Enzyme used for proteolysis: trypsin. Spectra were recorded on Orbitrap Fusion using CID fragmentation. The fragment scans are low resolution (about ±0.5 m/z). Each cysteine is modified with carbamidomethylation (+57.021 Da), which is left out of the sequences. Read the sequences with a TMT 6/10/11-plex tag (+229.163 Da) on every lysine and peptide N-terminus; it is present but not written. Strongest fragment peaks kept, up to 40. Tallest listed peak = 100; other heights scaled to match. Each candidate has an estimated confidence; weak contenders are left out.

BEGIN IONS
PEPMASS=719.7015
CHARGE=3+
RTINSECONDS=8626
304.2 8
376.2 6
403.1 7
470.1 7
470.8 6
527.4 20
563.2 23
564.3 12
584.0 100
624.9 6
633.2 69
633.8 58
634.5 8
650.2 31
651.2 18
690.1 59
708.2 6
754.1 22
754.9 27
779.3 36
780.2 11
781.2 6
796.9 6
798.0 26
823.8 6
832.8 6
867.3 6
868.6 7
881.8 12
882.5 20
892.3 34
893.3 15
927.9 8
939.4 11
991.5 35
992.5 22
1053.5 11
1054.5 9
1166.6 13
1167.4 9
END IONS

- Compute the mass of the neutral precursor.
  Multiplying (m/z − 1.00728) by 3 gives a neutral mass of 2156.083 Da.

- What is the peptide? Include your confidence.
  TFDQFANIVLESCVER [0.99]

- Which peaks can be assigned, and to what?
  304.2 is y2, 403.1 is y3, 527.4 is b7^2+, 563.2 is y4, 584.0 is b8^2+, 633.8 is b9^2+, 650.2 is y5, 651.2 is y5 isotope, 690.1 is b10^2+, 754.9 is b11^2+, 779.3 is y6, 780.2 is y6 isotope, 798.0 is b12^2+, 868.6 is b5, 892.3 is y7, 893.3 is y7 isotope, 927.9 is b14^2+, 939.4 is b6, 991.5 is y8, 992.5 is y8 isotope, 1053.5 is b7, 1166.6 is b8, 1167.4 is b8 isotope

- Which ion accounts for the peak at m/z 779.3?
  You are looking at y6 at m/z 779.3, which corresponds to the last 6 residues (ESCVER), charge 1+.

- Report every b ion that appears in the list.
  b5, b6, b7, b8, b9, b10, b11, b12 and b14.

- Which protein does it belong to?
  U6 snRNA-associated Sm-like protein LSm1 (LSM1, A0ABQ8UL98), residues 35 to 50.

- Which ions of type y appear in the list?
  y2, y3, y4, y5, y6, y7 and y8.